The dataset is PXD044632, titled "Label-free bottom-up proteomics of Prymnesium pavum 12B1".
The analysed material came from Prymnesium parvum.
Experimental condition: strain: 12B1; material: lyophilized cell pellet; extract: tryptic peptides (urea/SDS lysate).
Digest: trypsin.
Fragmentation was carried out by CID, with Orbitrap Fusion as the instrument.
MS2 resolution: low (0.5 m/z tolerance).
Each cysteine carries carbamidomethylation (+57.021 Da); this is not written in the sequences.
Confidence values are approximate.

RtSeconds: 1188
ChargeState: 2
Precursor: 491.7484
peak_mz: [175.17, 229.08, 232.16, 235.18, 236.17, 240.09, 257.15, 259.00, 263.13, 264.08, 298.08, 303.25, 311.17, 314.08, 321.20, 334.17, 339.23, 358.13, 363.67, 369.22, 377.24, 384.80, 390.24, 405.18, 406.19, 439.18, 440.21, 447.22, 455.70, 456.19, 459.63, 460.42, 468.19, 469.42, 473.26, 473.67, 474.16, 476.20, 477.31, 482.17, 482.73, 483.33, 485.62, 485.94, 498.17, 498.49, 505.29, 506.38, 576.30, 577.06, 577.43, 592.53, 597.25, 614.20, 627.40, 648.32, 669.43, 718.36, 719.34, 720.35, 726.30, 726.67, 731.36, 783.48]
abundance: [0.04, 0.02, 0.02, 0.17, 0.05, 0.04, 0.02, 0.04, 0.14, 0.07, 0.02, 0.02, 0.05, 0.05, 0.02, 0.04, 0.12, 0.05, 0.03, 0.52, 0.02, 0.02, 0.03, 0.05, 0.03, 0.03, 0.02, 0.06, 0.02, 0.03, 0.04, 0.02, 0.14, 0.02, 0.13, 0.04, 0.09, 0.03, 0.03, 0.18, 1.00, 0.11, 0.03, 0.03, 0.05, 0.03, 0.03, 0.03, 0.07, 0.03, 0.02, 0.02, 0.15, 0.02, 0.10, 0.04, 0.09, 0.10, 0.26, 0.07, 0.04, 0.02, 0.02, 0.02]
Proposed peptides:
1. QQVEEPPR, 95%
Modifications: none
Molecular formula: C41H67N13O15
Cleavages seen: 5 of 7
From protein: SFR19-like C-terminal domain-containing protein (AB1Y20_017639, A0AB34JQ16)
Protein's organism: Prymnesium parvum
Residues whose order the peaks leave open: none
Fragment matches: {"175.17": "y1", "369.22": "y3", "498.17": "y4", "627.40": "y5", "726.30": "y6", "257.15": "b2", "614.20": "b5", "240.09": "b2-17", "339.23": "b3-17", "468.19": "b4-17", "597.25": "b5-17", "482.73": "p-18(2+)"}